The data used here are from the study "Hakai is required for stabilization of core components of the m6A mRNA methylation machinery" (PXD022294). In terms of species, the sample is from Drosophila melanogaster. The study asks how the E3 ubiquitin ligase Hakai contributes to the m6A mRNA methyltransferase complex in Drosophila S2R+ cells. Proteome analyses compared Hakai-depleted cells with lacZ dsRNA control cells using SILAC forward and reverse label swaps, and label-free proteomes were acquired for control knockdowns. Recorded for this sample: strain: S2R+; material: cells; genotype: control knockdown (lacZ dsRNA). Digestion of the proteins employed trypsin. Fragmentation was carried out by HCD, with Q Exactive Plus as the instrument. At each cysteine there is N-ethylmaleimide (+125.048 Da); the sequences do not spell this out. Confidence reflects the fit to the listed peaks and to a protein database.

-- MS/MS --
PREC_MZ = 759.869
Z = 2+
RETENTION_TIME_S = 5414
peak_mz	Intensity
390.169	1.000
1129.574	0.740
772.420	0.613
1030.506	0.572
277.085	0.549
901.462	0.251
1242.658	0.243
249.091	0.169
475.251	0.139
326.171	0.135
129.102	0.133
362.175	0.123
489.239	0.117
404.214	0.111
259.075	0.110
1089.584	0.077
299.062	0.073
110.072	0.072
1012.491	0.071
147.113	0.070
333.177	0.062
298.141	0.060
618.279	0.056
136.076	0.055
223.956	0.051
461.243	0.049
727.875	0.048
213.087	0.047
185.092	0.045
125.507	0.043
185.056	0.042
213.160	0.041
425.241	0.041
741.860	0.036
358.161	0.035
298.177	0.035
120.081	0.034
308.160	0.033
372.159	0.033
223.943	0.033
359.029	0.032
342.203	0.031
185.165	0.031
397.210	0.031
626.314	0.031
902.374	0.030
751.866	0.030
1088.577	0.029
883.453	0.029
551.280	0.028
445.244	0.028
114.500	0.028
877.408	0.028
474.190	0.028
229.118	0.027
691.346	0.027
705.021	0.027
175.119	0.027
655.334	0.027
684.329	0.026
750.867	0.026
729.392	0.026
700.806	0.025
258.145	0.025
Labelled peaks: 390.169 is b3; 1129.574 is y11; 772.420 is y8; 1030.506 is y10; 277.085 is b2; 901.462 is y9; 1242.658 is y12; 249.091 is a2; 475.251 is y5; 326.171 is b3-CH4SO; 129.102 is y1-H2O; 362.175 is a3; 489.239 is b4; 404.214 is y4; 259.075 is b2-H2O; 1012.491 is y10-H2O; 147.113 is y1; 333.177 is y3; 618.279 is b5; 461.243 is a4; 727.875 is p-CH4SO++; 213.087 is b2-CH4SO; 213.160 is IV internal; 425.241 is b4-CH4SO; 358.161 is VEE internal; 298.177 is PTV internal; 372.159 is b3-H2O; 342.203 is EIV internal; 185.165 is IV-CO internal; 883.453 is y9-H2O; 229.118 is VE internal; 750.867 is p-H2O++; 258.145 is y2-H2O
Candidates:
#1 M[Oxidation]EIVEEPTVAAGEK 0.99
Molecular formula: C64H107N15O25S; Theoretical neutral mass: 1517.7283 Da; Matched intensity: 83%; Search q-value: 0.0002; Precursor neutral mass: 1517.723 Da